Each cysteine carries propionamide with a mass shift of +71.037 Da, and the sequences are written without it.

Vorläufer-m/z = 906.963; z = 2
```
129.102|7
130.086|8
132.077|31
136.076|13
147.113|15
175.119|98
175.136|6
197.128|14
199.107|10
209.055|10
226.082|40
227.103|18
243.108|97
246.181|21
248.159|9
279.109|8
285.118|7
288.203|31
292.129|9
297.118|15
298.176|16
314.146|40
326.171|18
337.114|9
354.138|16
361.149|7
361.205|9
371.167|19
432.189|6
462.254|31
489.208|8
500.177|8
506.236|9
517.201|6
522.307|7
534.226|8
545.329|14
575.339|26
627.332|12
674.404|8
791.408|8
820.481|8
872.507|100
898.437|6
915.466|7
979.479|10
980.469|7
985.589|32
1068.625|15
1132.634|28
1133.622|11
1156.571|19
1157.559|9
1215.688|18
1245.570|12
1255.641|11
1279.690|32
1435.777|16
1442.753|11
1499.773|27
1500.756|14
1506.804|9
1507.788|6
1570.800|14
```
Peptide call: NQAGYFM[+15.9949]LPTVITDVK 99%
Modified residues: oxidation on M7 | Formula: C82H129N19O25S | Calculated monoisotopic mass: 1811.9128 Da | Intensity explained: 62% | Cleavages seen: 13 of 15 | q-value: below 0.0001 | Protein: 2-aminomuconic semialdehyde dehydrogenase (ALDH8A1, Q0P5F9) | Organism: Bos taurus
Ions assigned:
```
129.102|7 y(1)-H2O
130.086|8 y(1)-NH3
132.077|31 unassigned
136.076|13 immonium Y
147.113|15 y(1)
175.119|98 unassigned
175.136|6 unassigned
197.128|14 unassigned
199.107|10 internal PT
209.055|10 unassigned
226.082|40 b(2)-NH3
227.103|18 unassigned
243.108|97 b(2)
246.181|21 y(2)
248.159|9 unassigned
279.109|8 unassigned
285.118|7 unassigned
288.203|31 unassigned
292.129|9 internal AGY
297.118|15 b(3)-NH3
298.176|16 internal PTV
314.146|40 b(3)
326.171|18 unassigned
337.114|9 unassigned
354.138|16 b(4)-NH3
361.149|7 unassigned
361.205|9 y(3)
371.167|19 b(4)
432.189|6 unassigned
462.254|31 y(4)
489.208|8 unassigned
500.177|8 unassigned
506.236|9 a(5)
517.201|6 b(5)-NH3
522.307|7 unassigned
534.226|8 b(5)
545.329|14 unassigned
575.339|26 y(5)
627.332|12 internal PTVITD
674.404|8 y(6)
791.408|8 unassigned
820.481|8 unassigned
872.507|100 y(8)
898.437|6 p-NH3++
915.466|7 unassigned
979.479|10 unassigned
980.469|7 unassigned
985.589|32 y(9)
1068.625|15 y(10)-CH4SO
1132.634|28 y(10)
1133.622|11 unassigned
1156.571|19 unassigned
1157.559|9 unassigned
1215.688|18 y(11)-CH4SO
1245.570|12 unassigned
1255.641|11 unassigned
1279.690|32 y(11)
1435.777|16 y(13)-CH4SO
1442.753|11 y(12)
1499.773|27 y(13)
1500.756|14 unassigned
1506.804|9 unassigned
1507.788|6 unassigned
1570.800|14 y(14)
```

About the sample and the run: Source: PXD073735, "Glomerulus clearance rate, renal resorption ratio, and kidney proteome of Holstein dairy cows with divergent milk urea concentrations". Organism(s): Bos taurus. Recorded for this sample: strain: German Holstein; material: kidney cortex and medulla; medium: total mixed ration, 15% crude protein. The protease here was trypsin. Acquisition instrument: Q Exactive HF.